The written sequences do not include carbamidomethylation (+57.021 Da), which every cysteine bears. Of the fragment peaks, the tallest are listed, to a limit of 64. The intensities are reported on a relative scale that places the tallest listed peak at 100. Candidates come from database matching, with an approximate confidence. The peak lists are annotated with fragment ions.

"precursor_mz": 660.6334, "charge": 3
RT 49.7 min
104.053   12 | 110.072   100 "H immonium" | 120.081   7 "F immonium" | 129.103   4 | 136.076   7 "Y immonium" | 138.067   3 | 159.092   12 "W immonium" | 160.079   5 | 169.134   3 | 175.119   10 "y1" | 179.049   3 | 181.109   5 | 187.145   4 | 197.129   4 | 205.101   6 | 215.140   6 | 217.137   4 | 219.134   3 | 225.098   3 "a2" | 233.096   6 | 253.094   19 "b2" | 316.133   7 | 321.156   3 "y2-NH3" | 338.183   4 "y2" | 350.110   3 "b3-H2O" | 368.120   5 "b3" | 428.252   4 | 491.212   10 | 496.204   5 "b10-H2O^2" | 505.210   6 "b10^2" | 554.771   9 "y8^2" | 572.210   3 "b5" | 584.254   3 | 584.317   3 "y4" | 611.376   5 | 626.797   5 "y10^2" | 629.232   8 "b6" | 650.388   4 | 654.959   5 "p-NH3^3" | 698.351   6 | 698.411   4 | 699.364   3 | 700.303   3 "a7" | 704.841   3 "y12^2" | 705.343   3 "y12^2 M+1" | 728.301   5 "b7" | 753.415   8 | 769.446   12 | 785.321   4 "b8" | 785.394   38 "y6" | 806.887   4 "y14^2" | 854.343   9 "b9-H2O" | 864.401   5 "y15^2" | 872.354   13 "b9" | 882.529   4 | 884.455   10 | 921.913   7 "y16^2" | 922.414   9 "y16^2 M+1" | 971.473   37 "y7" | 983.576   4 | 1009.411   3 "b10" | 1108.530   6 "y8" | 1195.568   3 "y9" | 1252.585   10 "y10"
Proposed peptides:
* HDDGFGVGSHWSNFVYR (0.99)
Precursor mass error: +3.7 ppm
Bonds covered: 13 of 16
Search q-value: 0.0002
Precursor neutral mass: 1978.878 Da
Order not fixed by the main ion series: G4-F5, S12-N13, F14-V15

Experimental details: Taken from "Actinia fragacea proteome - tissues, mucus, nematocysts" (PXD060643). The sample derives from Actinia fragacea. Conditions of this sample: extract: SDT buffer protein extract, trypsin digest. Proteins were subjected to digestion with trypsin. Measured on Q Exactive HF (HCD).